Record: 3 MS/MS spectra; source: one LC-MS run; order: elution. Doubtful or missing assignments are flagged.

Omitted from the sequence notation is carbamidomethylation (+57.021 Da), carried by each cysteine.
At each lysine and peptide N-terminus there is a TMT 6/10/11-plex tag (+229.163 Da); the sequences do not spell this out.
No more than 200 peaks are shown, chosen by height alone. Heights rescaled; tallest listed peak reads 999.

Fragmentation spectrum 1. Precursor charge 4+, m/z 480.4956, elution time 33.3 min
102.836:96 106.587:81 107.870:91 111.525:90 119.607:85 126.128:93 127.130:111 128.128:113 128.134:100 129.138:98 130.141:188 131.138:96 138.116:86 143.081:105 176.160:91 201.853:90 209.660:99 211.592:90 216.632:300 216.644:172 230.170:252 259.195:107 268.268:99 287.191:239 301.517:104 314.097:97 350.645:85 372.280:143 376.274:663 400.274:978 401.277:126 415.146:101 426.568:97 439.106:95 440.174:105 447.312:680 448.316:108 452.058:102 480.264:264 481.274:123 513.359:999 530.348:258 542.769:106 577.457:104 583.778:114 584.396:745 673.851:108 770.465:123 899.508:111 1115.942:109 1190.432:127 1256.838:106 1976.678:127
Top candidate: GILAADES[Phospho]TGTM[Oxidation]AK
Reliability: 50%
Lower-ranked matches: GILAADEST[Phospho]GTM[Oxidation]AK [25%]; GILAADESTGT[Phospho]M[Oxidation]AK [20%]
Peak annotations (best match): reporter ion at 126.128, reporter ion at 127.130, reporter ion at 128.128, reporter ion at 128.134, reporter ion at 129.138, reporter ion at 130.141, reporter ion at 131.138, int(AA) at 143.081, tag ion at 230.170, a1 at 259.195, b1 at 287.191, a2 at 372.280, y1 at 376.274, b2 at 400.274, b2 isotope at 401.277, y2 at 447.312, y2 isotope at 448.316, b3 at 513.359, y3-CH4SO at 530.348, y9-H3PO4++ at 583.778, b4 at 584.396, b6 at 770.465, b7 at 899.508

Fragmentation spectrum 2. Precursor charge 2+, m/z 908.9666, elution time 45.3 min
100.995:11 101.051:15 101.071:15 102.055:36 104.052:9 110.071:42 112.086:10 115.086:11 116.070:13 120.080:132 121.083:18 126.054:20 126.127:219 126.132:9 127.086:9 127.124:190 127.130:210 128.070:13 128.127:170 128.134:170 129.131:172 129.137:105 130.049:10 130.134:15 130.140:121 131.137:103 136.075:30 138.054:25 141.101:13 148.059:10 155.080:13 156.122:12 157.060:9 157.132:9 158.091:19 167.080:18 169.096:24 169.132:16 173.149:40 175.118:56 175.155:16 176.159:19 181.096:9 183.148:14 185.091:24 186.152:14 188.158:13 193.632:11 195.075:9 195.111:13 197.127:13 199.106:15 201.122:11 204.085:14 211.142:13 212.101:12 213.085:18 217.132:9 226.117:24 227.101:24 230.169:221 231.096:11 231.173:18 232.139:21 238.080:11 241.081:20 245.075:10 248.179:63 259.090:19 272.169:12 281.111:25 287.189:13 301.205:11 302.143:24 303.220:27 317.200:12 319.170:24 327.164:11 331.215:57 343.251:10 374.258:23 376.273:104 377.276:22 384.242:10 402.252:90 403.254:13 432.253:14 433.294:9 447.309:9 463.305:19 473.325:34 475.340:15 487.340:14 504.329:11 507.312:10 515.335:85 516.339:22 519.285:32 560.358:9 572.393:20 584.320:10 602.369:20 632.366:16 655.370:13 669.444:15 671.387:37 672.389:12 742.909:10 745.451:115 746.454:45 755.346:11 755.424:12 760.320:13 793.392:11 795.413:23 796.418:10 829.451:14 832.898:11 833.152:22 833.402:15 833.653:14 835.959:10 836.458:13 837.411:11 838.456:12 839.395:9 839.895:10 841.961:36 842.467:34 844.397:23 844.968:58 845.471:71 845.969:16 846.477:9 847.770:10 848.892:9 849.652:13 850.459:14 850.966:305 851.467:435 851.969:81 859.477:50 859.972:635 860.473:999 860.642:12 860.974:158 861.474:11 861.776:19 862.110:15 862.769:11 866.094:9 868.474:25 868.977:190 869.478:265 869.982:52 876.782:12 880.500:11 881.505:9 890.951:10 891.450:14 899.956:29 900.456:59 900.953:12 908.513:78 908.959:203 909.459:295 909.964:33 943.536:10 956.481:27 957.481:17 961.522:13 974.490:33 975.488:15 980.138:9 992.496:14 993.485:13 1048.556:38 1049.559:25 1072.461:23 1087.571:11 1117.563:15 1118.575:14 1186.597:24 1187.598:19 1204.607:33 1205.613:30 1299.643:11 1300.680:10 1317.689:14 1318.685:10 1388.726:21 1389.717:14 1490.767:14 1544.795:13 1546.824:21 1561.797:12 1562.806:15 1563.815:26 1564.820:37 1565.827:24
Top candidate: TALSS[Phospho]STDLLSLSGR
Reliability: 95%
Peak annotations: immonium R-NH3 at 112.086, reporter ion at 126.127, reporter ion at 126.132, reporter ion at 127.124, reporter ion at 127.130, reporter ion at 128.127, reporter ion at 128.134, reporter ion at 129.131, reporter ion at 129.137, reporter ion at 130.134, reporter ion at 130.140, reporter ion at 131.137, y1-NH3 at 158.091, y1 at 175.118, int(LS) at 201.122, tag ion at 230.169, tag ion isotope at 231.173, y2 at 232.139, y3-NH3 at 302.143, a1 at 303.220, y3 at 319.170, b1 at 331.215, a2 at 374.258, b2-H2O at 384.242, b2 at 402.252, b2 isotope at 403.254, y4 at 432.253, a3 at 487.340, b3 at 515.335, b3 isotope at 516.339, y5 at 519.285, b4 at 602.369, y6 at 632.366, b5-H3PO4 at 671.387, b5-H3PO4 isotope at 672.389, y7 at 745.451, y7 isotope at 746.454, precursor-H3PO4++ at 859.972, y8 at 860.473, y8 isotope at 861.474, precursor-H2O++ at 899.956, precursor-H2O++ isotope at 900.456, precursor-H2O++ 2nd isotope at 900.953, precursor++ at 908.959, precursor++ isotope at 909.459, precursor++ 2nd isotope at 909.964, y9 at 961.522, b8-H3PO4 at 974.490, b8-H3PO4 isotope at 975.488, y10 at 1048.556, y10 isotope at 1049.559, b8 at 1072.461, b9-H3PO4 at 1087.571, y12-H3PO4 at 1204.607, y12-H3PO4 isotope at 1205.613, y13-H3PO4 at 1317.689, y13-H3PO4 isotope at 1318.685, y14-H3PO4 at 1388.726

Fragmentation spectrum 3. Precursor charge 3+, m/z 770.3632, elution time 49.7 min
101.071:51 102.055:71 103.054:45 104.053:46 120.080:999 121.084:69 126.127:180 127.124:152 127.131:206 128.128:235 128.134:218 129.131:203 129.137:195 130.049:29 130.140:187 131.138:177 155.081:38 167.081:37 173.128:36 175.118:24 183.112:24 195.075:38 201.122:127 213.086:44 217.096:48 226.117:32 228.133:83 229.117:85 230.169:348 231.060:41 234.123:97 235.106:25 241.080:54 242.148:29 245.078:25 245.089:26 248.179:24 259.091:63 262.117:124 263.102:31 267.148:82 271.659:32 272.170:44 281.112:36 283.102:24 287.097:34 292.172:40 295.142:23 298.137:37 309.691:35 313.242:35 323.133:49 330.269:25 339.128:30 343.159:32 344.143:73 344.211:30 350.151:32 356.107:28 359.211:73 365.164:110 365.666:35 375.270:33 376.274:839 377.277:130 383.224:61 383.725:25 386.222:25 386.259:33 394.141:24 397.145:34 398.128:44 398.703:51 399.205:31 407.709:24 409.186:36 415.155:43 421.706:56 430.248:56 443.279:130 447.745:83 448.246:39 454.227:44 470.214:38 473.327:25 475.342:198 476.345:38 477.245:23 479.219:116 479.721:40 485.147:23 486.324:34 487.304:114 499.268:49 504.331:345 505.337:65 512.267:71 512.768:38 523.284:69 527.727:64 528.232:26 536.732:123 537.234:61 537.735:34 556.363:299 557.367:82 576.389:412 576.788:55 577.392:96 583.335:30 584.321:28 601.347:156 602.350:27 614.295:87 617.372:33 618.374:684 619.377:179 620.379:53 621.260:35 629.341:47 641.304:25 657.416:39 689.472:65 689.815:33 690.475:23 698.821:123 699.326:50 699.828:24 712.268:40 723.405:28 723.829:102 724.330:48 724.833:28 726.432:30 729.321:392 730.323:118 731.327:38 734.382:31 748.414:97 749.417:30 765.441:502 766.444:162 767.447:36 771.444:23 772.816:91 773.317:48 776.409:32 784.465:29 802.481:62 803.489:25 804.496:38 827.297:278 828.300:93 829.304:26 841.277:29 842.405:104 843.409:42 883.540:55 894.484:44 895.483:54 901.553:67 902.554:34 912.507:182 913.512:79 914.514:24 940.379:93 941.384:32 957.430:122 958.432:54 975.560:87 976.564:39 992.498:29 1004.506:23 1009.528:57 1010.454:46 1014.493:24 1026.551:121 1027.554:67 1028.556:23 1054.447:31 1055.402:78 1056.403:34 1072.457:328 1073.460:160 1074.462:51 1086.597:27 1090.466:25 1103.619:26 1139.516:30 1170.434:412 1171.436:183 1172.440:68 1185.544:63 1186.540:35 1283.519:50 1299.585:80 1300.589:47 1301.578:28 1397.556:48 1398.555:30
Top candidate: EAS[Phospho]DDLDDLNFFNQK
Reliability: 99%
Peak annotations: immonium Q at 101.071, immonium E at 102.055, immonium F at 120.080, immonium F isotope at 121.084, reporter ion at 126.127, reporter ion at 127.124, reporter ion at 127.131, reporter ion at 128.128, reporter ion at 128.134, reporter ion at 129.131, reporter ion at 129.137, reporter ion at 130.140, reporter ion at 131.138, int(DL-CO) at 201.122, int(LN) at 228.133, int(DL) at 229.117, tag ion at 230.169, int(DD) at 231.060, int(NF-CO) at 234.123, int(NF) at 262.117, int(FF-CO) at 267.148, int(FF) at 295.142, y3++ at 309.691, int(DLN) at 343.159, int(DDL) at 344.143, b1 at 359.211, y1 at 376.274, y1 isotope at 377.277, y4++ at 383.224, y4++ isotope at 383.725, int(NFF) at 409.186, b2 at 430.248, y2-H2O at 486.324, y2-NH3 at 487.304, b3-H3PO4 at 499.268, y2 at 504.331, y2 isotope at 505.337, y3-NH3 at 601.347, y3-NH3 isotope at 602.350, b4-H3PO4 at 614.295, y3 at 618.374, y3 isotope at 619.377, y3 2nd isotope at 620.379, b4 at 712.268, b5-H3PO4 at 729.321, b5-H3PO4 isotope at 730.323, b5-H3PO4 2nd isotope at 731.327, y4-NH3 at 748.414, y4-NH3 isotope at 749.417, y4 at 765.441, y4 isotope at 766.444, y4 2nd isotope at 767.447, b5 at 827.297, b5 isotope at 828.300, b5 2nd isotope at 829.304, b6-H3PO4 at 842.405, b6-H3PO4 isotope at 843.409, y5-NH3 at 895.483, y5 at 912.507, y5 isotope at 913.512, y5 2nd isotope at 914.514, b6 at 940.379, b6 isotope at 941.384, b7-H3PO4 at 957.430, b7-H3PO4 isotope at 958.432, y6-NH3 at 1009.528, y6 at 1026.551, y6 isotope at 1027.554, y6 2nd isotope at 1028.556, b7 at 1055.402, b7 isotope at 1056.403, b8-H3PO4 at 1072.457, b8-H3PO4 isotope at 1073.460, b8-H3PO4 2nd isotope at 1074.462, b8 at 1170.434, b8 isotope at 1171.436, b8 2nd isotope at 1172.440, b9-H3PO4 at 1185.544, b9-H3PO4 isotope at 1186.540, b9 at 1283.519, b10-H3PO4 at 1299.585, b10-H3PO4 isotope at 1300.589, b10 at 1397.556, b10 isotope at 1398.555

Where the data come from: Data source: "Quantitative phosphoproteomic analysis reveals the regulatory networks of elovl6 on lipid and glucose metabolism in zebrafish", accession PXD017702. The specimen is from Danio rerio. Recorded for this sample: material: liver; extract: IMAC phosphopeptide enrichment; tmt mix: wild type and elovl6 knockout livers. Protein cleavage by trypsin. Run on Q Exactive Plus, fragmented with HCD.